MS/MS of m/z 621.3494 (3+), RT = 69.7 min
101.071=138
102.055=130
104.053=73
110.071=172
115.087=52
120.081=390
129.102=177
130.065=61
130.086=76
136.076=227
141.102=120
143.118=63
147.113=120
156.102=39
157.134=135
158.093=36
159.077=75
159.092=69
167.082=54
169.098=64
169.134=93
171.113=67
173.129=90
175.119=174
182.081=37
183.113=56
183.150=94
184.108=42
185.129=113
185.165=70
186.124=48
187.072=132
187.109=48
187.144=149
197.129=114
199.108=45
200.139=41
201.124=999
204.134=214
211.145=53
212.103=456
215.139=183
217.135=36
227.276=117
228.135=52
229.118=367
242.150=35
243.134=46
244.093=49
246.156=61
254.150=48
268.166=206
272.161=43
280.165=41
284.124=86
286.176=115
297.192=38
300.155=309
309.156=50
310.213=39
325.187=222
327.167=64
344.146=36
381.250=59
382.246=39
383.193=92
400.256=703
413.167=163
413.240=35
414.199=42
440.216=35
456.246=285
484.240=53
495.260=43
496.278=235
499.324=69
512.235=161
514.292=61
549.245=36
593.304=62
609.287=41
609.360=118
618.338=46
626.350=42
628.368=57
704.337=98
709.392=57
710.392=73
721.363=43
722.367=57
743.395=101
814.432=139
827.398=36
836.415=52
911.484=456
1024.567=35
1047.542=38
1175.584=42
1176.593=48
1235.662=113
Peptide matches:
  DIALTIPNLPADEVPVGK | 0.99
Elemental formula: C84H140N20O27; Calculated monoisotopic mass: 1861.0197 Da; Error: +3.6 ppm; Explained intensity: 68%; Precursor neutral mass: 1861.026 Da
Matched peaks:
- immonium E, 102.055
- y1-H2O, 129.102
- y1-NH3, 130.086
- internal PA-CO, 141.102
- y1, 147.113
- internal IA-CO, 157.134
- internal AD-CO, 159.077
- internal PA, 169.098
- internal VP-CO, 169.134
- internal IP-CO, 183.150
- internal PN-CO, 184.108
- internal IA, 185.129
- y2-H2O, 186.124
- internal AD, 187.072
- y2-NH3, 187.109
- internal LT-CO, 187.144
- internal VP, 197.129
- internal NL-CO, 200.139
- a2, 201.124
- y2, 204.134
- internal IP, 211.145
- internal PN, 212.103
- internal LT, 215.139
- internal NL, 228.135
- b2, 229.118
- internal PVG, 254.150
- a3, 272.161
- internal PAD, 284.124
- y3-NH3, 286.176
- b3, 300.155
- internal IPN, 325.187
- internal DEV, 344.146
- y4-H2O, 382.246
- y4, 400.256
- internal PADE, 413.167
- b4, 413.240
- y9++, 456.246
- b5-H2O, 496.278
- y5, 499.324
- internal PADEV, 512.235
- b5, 514.292
- internal PADEVP, 609.287
- b6-H2O, 609.360
- y12++, 618.338
- y6, 628.368
- y7, 743.395
- y8, 814.432
- y9, 911.484
- y10, 1024.567
- y12, 1235.662

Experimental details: For digestion, trypsin was used. Method used for fragmentation: HCD.